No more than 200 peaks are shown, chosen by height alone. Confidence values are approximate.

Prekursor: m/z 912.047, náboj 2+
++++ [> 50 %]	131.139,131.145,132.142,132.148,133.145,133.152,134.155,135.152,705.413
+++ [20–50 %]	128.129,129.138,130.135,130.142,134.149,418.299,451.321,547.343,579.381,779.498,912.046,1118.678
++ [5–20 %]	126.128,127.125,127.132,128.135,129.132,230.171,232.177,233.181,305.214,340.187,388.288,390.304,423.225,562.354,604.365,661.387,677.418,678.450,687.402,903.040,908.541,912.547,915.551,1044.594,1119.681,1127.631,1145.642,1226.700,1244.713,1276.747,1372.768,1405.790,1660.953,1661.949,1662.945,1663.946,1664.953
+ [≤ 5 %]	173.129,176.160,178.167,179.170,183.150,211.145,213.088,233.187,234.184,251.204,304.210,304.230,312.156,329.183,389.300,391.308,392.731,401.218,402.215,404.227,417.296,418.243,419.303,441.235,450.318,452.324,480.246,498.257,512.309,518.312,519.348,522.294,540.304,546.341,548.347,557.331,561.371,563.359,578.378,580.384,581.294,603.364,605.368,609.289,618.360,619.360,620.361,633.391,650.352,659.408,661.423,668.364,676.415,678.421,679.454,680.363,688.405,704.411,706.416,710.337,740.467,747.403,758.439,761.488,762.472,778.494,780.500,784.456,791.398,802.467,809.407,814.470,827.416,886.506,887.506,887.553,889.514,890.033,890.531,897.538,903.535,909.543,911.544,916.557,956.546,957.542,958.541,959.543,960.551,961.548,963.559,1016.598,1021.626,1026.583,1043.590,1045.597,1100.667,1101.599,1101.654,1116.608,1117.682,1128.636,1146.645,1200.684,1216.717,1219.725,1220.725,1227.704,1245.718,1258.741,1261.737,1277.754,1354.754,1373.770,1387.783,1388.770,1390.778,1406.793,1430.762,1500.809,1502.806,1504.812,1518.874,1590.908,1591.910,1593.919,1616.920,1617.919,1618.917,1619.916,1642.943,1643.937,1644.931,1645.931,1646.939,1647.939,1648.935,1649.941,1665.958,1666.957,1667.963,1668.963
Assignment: [+304.2071]-IEGTPLETVQK[+304.2071] (0.99)
Modified residues: a TMTpro tag on the N-terminus and a TMTpro tag on K11 | Monoisotopic mass: 1822.0697 Da | Explained intensity: 85% | Bonds covered: 10 of 10 | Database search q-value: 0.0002 | Taxon: Mus musculus | Observed mass: 1822.079 Da
Interpreted peaks: reporter ion at 131.145, reporter ion at 132.148, reporter ion at 131.139, reporter ion at 133.145, reporter ion at 134.155, reporter ion at 133.152, reporter ion at 135.152, reporter ion at 132.142, b4 at 705.413, p^2 at 912.046, reporter ion at 134.149, y7 at 1118.678, b1 at 418.299, y1 at 451.321, y2 at 579.381, reporter ion at 130.142, reporter ion at 130.135, b2 at 547.343, reporter ion at 129.138, reporter ion at 128.129, y4 at 779.498, reporter ion at 126.128, a1 at 390.304, a4 at 677.418, cleaved tag at 305.214, b3 at 604.365, b7 at 1044.594, reporter ion at 128.135, y3 at 678.450, reporter ion at 127.125, y5 at 908.541, b6 at 915.551, b8 at 1145.642, reporter ion at 127.132, p^2+i at 912.547, reporter ion at 129.132, y9 at 1276.747, int(PLE) at 340.187, y10 at 1405.790, b4-H2O at 687.402, y2-NH3 at 562.354, b9 at 1244.713, b8-H2O at 1127.631, y7+i at 1119.681, b10 at 1372.768, p-H2O^2 at 903.040, b9-H2O at 1226.700, int(TPLE) at 441.235, a6 at 887.553, b4+i at 706.416, y5-H2O at 890.531, int(PL) at 211.145, y2-H2O at 561.371, int(PLETVQ) at 668.364, y7-H2O at 1100.667, a2 at 519.348, int(PL-CO) at 183.150, y3-NH3 at 661.423, y10-H2O at 1387.783, a7 at 1016.598, y8 at 1219.725, y6 at 1021.626, b7+i at 1045.597, y2+i at 580.384, p-H2O^2+i at 903.535, y4+i at 780.500, int(PLETV) at 540.304, b1+i at 419.303, b7-H2O at 1026.583, y10+i at 1406.793, y7-NH3 at 1101.654, b10+i at 1373.770, a9 at 1216.717, b2+i at 548.347, b5-H2O at 784.456, y9+i at 1277.754, b8+i at 1146.645, b3+i at 605.368, b6+i at 916.557, y1+i at 452.324, b8-H2O+i at 1128.636, y5+i at 909.543, b5 at 802.467, y3+i at 679.454, y9-H2O at 1258.741, b9+i at 1245.718, a4+i at 678.421, b10-H2O at 1354.754, b9-H2O+i at 1227.704, int(TVQ) at 329.183, a1+i at 391.308, y4-NH3 at 762.472, b6-H2O at 897.538, b4-H2O+i at 688.405, y2-NH3+i at 563.359, y4-H2O at 761.488, y8+i at 1220.725

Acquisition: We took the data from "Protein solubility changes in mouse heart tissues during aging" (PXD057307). Species: Mus musculus. The study examines how protein solubility changes in mouse heart tissue with aging, profiling soluble and insoluble protein fractions. Samples from different ages were labeled with 18-plex TMT, pooled and fractionated, so each run holds all conditions. Sample details: material: heart tissue; fraction: 40. For digestion, trypsin was used. Which instrument and fragmentation? Q Exactive HF and HCD.